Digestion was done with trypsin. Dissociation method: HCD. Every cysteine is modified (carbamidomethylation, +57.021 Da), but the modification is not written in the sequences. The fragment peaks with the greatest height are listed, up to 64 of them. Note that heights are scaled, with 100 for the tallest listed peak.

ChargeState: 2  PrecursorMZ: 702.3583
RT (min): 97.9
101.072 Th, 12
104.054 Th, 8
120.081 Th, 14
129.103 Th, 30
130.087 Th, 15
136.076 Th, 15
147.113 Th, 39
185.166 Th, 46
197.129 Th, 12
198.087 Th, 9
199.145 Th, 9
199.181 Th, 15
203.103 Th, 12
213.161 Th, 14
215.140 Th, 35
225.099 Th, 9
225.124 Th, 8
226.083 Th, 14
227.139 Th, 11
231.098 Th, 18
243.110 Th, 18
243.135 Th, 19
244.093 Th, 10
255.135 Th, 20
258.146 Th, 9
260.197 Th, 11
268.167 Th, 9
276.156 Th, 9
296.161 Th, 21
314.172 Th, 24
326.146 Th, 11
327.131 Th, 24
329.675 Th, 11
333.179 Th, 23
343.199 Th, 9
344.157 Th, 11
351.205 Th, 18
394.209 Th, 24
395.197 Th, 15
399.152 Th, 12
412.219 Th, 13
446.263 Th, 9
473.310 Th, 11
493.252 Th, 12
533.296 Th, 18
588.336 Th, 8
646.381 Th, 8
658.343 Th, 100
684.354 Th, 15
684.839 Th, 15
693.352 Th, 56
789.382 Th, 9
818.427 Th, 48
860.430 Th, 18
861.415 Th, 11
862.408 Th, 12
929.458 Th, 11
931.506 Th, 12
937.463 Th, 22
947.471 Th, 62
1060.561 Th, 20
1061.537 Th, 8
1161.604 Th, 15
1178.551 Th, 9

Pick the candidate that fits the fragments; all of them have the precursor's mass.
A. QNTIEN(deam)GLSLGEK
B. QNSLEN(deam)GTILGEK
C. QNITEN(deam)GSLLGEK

Answer: A
b and y ions matched: 12 for A, 6 for B and 9 for C.

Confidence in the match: secure
Assignments: 101.072 a1 | 129.103 y1-H2O | 130.087 y1-NH3 | 147.113 y1 | 225.099 b2-H2O | 226.083 b2-NH3 | 243.110 b2 | 258.146 y2-H2O | 276.156 y2 | 326.146 b3-H2O | 327.131 b3-NH3 | 333.179 y3 | 343.199 y7-H2O++ | 344.157 b3 | 446.263 y4 | 533.296 y5 | 646.381 y6 | 693.352 precursor-H2O++ | 818.427 y8 | 929.458 y9-H2O | 947.471 y9 | 1060.561 y10 | 1161.604 y11